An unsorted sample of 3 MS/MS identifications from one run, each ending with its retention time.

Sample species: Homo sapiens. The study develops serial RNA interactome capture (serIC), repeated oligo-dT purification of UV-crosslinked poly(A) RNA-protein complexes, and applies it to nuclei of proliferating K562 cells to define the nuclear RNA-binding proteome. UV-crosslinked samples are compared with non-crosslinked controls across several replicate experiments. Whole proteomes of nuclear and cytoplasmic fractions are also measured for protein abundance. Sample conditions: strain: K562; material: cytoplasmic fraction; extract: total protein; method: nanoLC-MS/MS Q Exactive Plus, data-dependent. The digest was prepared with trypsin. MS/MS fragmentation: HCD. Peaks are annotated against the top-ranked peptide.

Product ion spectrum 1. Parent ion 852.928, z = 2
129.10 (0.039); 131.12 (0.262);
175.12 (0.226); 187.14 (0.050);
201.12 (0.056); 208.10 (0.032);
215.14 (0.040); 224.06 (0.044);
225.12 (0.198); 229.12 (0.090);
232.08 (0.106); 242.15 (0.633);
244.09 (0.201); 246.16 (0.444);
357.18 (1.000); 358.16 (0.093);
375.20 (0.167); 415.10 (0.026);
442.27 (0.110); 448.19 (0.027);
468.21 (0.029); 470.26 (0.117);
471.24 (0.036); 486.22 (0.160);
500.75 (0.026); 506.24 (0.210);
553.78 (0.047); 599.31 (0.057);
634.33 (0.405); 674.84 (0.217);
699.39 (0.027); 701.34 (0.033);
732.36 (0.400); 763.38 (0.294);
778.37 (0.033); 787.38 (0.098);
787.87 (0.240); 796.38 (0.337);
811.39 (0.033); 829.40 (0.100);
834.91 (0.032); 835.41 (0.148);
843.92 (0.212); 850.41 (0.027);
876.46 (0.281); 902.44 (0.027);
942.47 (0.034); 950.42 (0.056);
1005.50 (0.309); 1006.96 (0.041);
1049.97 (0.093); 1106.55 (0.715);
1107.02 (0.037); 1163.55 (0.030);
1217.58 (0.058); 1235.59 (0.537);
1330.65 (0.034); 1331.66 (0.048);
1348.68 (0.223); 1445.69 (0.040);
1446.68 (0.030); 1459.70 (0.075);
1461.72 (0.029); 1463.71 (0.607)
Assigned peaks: y1+ = 175.12, int(DL-CO) = 201.12, b2-NH3+ = 225.12, int(DL) = 229.12, b2+ = 242.15, int(QD) = 244.09, y2+ = 246.16, b3+ = 357.18, int(DLE) = 358.16, y3+ = 375.20, a4+ = 442.27, b4+ = 470.26, int(QDLE) = 486.22, y4+ = 506.24, y9++ = 553.78, b5+ = 599.31, y5+ = 634.33, y11++ = 674.84, y12++ = 732.36, y6+ = 763.38, y13-H2O++ = 787.38, y13-NH3++ = 787.87, y13++ = 796.38, b7-H2O+ = 811.39, b7+ = 829.40, precursor-H2O++ = 843.92, y7+ = 876.46, b8+ = 942.47, y8+ = 1005.50, y9+ = 1106.55, y10-H2O+ = 1217.58, y10+ = 1235.59, b11+ = 1330.65, y11-NH3+ = 1331.66, y11+ = 1348.68, y12-H2O+ = 1445.69, y12-NH3+ = 1446.68, b12+ = 1459.70, y12+ = 1463.71
Assignment: IQDLETELEKMEAR (secure, 99%)
RT: 105.6 min

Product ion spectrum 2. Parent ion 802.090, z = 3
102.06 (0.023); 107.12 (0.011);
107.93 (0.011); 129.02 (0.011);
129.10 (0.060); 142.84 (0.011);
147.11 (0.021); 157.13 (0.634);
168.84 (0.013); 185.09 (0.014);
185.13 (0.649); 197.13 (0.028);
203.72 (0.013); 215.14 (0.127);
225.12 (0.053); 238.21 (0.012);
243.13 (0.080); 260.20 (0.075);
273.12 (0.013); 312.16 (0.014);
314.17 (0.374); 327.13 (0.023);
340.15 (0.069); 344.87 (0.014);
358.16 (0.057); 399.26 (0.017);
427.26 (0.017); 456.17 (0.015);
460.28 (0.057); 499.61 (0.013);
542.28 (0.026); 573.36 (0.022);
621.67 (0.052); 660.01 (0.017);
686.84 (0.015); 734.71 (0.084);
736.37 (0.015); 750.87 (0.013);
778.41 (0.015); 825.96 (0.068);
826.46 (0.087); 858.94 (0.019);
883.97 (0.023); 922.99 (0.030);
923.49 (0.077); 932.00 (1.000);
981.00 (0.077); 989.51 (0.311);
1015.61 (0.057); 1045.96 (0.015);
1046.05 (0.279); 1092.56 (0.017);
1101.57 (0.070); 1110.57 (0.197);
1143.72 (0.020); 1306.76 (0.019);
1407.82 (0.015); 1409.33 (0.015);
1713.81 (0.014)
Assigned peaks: imm. E = 102.06, y1-H2O+ = 129.10, y1+ = 147.11, a2+ = 157.13, b2+ = 185.13, int(LE-CO) = 215.14, int(LE-H2O) = 225.12, int(LE) = 243.13, y2+ = 260.20, b3+ = 314.17, int(PDN) = 327.13, int(ELD-H2O) = 340.15, int(ELD) = 358.16, y7-NH3++ = 399.26, b4+ = 427.26, int(PDNE) = 456.17, y4+ = 460.28, b5+ = 542.28, y5+ = 573.36, y20+++ = 778.41, y14++ = 825.96, y14++ isotope = 826.46, y16-H2O++ = 922.99, y16-NH3++ = 923.49, y16++ = 932.00, y17-NH3++ = 981.00, y17++ = 989.51, y9+ = 1015.61, y18++ = 1046.05, y19-H2O++ = 1101.57, y19++ = 1110.57, y10+ = 1143.72, y12+ = 1407.82
Assignment: ALELDPDNETYKSNLKIAELK (secure, 99%)
RT: 96.8 min

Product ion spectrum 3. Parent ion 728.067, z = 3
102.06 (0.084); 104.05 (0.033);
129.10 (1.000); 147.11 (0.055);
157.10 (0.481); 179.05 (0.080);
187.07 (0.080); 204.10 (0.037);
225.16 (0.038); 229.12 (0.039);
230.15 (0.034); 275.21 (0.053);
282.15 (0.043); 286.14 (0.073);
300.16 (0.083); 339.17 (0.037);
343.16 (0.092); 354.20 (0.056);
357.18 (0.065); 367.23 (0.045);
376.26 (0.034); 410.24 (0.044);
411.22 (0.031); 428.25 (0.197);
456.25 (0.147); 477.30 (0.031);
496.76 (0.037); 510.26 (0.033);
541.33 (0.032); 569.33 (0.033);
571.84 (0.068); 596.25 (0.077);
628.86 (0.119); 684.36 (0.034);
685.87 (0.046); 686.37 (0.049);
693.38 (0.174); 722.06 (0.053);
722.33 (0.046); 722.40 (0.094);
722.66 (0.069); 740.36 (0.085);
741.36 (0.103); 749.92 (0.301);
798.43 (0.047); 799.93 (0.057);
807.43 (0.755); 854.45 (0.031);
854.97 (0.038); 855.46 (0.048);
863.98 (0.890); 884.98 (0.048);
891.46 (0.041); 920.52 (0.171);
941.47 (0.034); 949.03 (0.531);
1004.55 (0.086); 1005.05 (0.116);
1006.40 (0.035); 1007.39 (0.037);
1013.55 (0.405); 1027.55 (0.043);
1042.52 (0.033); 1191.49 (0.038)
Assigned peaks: imm. E = 102.06, a2+ = 129.10, y1+ = 147.11, b2+ = 157.10, int(EG) = 187.07, int(VE) = 229.12, y4-H2O++ = 230.15, y2+ = 275.21, int(EGL-H2O) = 282.15, b3+ = 286.14, int(EGL) = 300.16, int(IEN-H2O) = 339.17, b4+ = 343.16, int(IEN) = 357.18, y3+ = 376.26, a5+ = 428.25, b5+ = 456.25, y4+ = 477.30, a6+ = 541.33, b6+ = 569.33, y10++ = 571.84, y11++ = 628.86, b7+ = 684.36, y12++ = 693.38, precursor-H2O+++ = 722.06, precursor-NH3+++ = 722.40, y13++ = 749.92, y14-H2O++ = 798.43, y14++ = 807.43, y15-H2O++ = 854.97, y15-NH3++ = 855.46, y15++ = 863.98, y16++ = 920.52, y17++ = 949.03, y18-H2O++ = 1004.55, y18-NH3++ = 1005.05, y18++ = 1013.55
Assignment: GVEGLIDIENPNRVAQTTKK (secure, 99%)
RT: 79.3 min